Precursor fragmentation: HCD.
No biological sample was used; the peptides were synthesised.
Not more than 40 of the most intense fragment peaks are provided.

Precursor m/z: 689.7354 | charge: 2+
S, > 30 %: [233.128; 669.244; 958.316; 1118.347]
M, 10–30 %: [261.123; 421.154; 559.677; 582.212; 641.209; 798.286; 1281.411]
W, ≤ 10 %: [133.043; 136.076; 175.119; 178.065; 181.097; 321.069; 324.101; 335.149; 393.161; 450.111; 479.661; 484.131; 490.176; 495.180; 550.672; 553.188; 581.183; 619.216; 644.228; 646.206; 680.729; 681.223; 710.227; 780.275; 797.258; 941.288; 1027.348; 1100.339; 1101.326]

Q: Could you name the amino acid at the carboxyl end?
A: Arginine [R].

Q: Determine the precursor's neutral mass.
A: 1377.456 Da, which is the difference m/z − 1.00728 multiplied by 2.

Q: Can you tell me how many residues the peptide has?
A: 10 residues.

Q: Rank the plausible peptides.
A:
* PYC[Carbamidomethyl]C[Carbamidomethyl]ESSC[Carbamidomethyl]C[Carbamidomethyl]R (very strong)

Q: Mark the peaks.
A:
- y1, 175.119
- y2, 335.149
- y3, 495.180
- y4, 582.212
- y5, 669.244
- y6, 798.286
- y7, 958.316
- y7(2+), 479.661
- y8, 1118.347
- y8(2+), 559.677
- y9, 1281.411
- y9(2+), 641.209
- b2, 261.123
- b3, 421.154
- b4, 581.183
- b5, 710.227
- b6, 797.258
- y6-18, 780.275
- y7-17, 941.288
- y8-18, 1100.339
- y8-17, 1101.326
- y8-18(2+), 550.672
- a2, 233.128
- a3, 393.161
- a4, 553.188
- precursor-18(2+), 680.729
- precursor-17(2+), 681.223
- C[Carbamidomethyl]C[Carbamidomethyl] internal, 321.069
- YC[Carbamidomethyl] internal, 324.101
- C[Carbamidomethyl]C[Carbamidomethyl]E internal, 450.111
- YC[Carbamidomethyl]C[Carbamidomethyl] internal, 484.131
- imm C(cam), 133.043
- imm Y, 136.076

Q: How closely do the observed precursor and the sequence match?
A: Taking 689.7358 as the calculated m/z, the error equals -0.6 ppm.

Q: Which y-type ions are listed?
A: y1, y2, y3, y4, y5, y6, y7, y8 and y9.

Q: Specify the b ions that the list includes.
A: b2, b3, b4, b5 and b6.